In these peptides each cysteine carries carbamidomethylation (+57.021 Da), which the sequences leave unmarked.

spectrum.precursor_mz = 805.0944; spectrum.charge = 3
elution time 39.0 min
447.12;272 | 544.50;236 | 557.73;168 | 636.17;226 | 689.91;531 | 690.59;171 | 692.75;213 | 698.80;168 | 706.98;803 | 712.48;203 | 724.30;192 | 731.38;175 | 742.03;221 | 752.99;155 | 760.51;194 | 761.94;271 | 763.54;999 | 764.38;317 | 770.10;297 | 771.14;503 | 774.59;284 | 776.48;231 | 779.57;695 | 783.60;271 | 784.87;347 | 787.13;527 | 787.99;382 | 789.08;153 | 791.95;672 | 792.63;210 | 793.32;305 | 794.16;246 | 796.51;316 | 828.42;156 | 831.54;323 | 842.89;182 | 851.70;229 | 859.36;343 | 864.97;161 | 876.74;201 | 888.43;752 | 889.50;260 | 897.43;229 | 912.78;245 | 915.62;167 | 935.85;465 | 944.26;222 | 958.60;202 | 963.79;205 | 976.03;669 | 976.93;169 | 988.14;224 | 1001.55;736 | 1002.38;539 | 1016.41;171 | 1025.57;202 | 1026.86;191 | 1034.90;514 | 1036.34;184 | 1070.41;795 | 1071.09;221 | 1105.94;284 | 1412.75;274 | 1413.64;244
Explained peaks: [(544.50, "y6"), (760.51, "y8"), (831.54, "y9"), (888.43, "y10"), (1001.55, "y11"), (557.73, "y12 2+"), (851.70, "y17 2+"), (915.62, "y18 2+"), (712.48, "b7"), (859.36, "b8"), (1412.75, "b13"), (706.98, "b13 2+"), (763.54, "b14 2+"), (791.95, "b15 2+"), (935.85, "b18 2+"), (1034.90, "b20 2+"), (1070.41, "b21 2+"), (1105.94, "b22 2+"), (976.03, "b19-H2O 2+"), (1025.57, "b20-H2O 2+"), (889.50, "y10 M+1"), (1002.38, "y11 M+1"), (1413.64, "b13 M+1")]
Proposed peptides: {"AQLAAEQFPDDLIIGADTVVAAGK": "90%"}
Molecular formula: C107H173N27O36; Calculated monoisotopic mass: 2412.2537 Da; Precursor error: +3.2 ppm; Explained intensity: 49%; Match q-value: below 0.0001; Precursor neutral mass: 2412.261 Da

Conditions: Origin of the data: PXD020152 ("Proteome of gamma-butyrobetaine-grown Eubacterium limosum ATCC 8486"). The sample under study is from Eubacterium limosum. Sample details: strain: ATCC 8486; genome: CP019962.1; material: cells; treatment: gamma-butyrobetaine as growth substrate; dose: 50 mM; medium: defined anaerobic low salt medium. The proteins underwent trypsin digestion. Mass spectrometer used: Orbitrap Fusion. Fragment tolerance: 0.5 m/z.